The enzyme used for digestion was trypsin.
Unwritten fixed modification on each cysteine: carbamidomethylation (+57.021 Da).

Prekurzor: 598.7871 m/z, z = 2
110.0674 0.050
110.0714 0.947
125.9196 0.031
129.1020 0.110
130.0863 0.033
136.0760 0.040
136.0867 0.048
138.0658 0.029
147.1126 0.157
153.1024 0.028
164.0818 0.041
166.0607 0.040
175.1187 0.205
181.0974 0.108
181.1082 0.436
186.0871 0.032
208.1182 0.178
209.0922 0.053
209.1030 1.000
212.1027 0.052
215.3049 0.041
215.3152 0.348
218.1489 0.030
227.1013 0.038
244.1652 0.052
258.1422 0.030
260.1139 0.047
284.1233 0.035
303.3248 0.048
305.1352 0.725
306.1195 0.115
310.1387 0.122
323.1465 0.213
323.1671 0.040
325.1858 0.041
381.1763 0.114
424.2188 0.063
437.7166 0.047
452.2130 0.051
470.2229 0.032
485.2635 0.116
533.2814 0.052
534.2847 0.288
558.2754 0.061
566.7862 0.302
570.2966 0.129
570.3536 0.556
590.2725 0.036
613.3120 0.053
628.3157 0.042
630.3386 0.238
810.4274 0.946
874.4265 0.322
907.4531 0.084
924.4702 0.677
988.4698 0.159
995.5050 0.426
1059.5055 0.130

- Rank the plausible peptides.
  {"HANPM(+15.99)PNLMR": 0.99}

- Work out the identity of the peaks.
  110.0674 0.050 none
110.0714 0.947 imm H
125.9196 0.031 none
129.1020 0.110 none
130.0863 0.033 none
136.0760 0.040 none
136.0867 0.048 none
138.0658 0.029 none
147.1126 0.157 none
153.1024 0.028 none
164.0818 0.041 none
166.0607 0.040 none
175.1187 0.205 y1
181.0974 0.108 none
181.1082 0.436 a2
186.0871 0.032 internal-AN
208.1182 0.178 none
209.0922 0.053 none
209.1030 1.000 b2
212.1027 0.052 internal-NP
215.3049 0.041 none
215.3152 0.348 none
218.1489 0.030 none
227.1013 0.038 none
244.1652 0.052 none
258.1422 0.030 none
260.1139 0.047 none
284.1233 0.035 b5²⁺
303.3248 0.048 none
305.1352 0.725 b3-H2O
306.1195 0.115 b3-NH3
310.1387 0.122 none
323.1465 0.213 b3
323.1671 0.040 none
325.1858 0.041 internal-PNL
381.1763 0.114 none
424.2188 0.063 none
437.7166 0.047 y7²⁺
452.2130 0.051 none
470.2229 0.032 none
485.2635 0.116 none
533.2814 0.052 y4
534.2847 0.288 none
558.2754 0.061 none
566.7862 0.302 parent-CH4SO²⁺
570.2966 0.129 none
570.3536 0.556 none
590.2725 0.036 parent-NH3²⁺
613.3120 0.053 y5-NH3
628.3157 0.042 none
630.3386 0.238 y5
810.4274 0.946 y7-CH4SO
874.4265 0.322 y7
907.4531 0.084 none
924.4702 0.677 y8-CH4SO
988.4698 0.159 y8
995.5050 0.426 y9-CH4SO
1059.5055 0.130 y9